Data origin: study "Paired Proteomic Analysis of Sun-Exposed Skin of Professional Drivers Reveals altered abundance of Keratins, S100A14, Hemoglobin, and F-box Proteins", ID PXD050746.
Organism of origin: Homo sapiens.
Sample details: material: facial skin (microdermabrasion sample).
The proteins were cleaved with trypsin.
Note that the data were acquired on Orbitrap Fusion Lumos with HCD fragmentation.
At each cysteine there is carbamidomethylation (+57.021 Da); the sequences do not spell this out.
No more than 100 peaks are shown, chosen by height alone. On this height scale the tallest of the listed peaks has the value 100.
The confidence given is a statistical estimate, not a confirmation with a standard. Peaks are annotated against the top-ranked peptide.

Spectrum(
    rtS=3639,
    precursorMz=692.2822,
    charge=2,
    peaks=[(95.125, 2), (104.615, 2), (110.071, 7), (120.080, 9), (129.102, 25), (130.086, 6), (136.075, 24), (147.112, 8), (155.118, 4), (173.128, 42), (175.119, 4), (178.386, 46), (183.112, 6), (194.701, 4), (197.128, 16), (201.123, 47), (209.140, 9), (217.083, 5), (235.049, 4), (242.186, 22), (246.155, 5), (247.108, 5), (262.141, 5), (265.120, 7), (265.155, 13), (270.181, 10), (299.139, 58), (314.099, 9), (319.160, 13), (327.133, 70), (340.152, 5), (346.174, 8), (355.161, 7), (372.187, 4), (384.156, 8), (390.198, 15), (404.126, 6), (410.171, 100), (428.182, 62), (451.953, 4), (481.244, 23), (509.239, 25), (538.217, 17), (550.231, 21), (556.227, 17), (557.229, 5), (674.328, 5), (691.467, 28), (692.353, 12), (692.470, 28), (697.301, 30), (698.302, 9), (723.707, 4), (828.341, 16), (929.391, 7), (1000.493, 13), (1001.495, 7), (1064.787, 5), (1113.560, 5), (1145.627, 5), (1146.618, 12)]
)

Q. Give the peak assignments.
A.
m/z 120.08: imm. F
m/z 129.10: y1-H2O
m/z 130.09: y1-NH3
m/z 147.11: y1
m/z 197.13: a2
m/z 262.14: y2
m/z 319.16: y3
m/z 340.15: b3
m/z 372.19: y4-H2O
m/z 390.20: y4
m/z 404.13: internal CAGD
m/z 538.22: b5-H2O
m/z 550.23: y5
m/z 556.23: b5
m/z 557.23: b5 13C
m/z 697.30: y6
m/z 698.30: y6 13C
m/z 828.34: y7
m/z 929.39: y8

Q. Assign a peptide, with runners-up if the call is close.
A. [Gln->pyro-Glu]-QIDDTMFCAGDK (very strong, 99%)

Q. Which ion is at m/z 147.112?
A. The ion at m/z 147.112 is y1, corresponding to the last residue (K), charge 1+.

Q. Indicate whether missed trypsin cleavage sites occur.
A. None present.

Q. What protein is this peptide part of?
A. Kallikrein-5 (KLK5, Q9Y337), residues 224 to 235.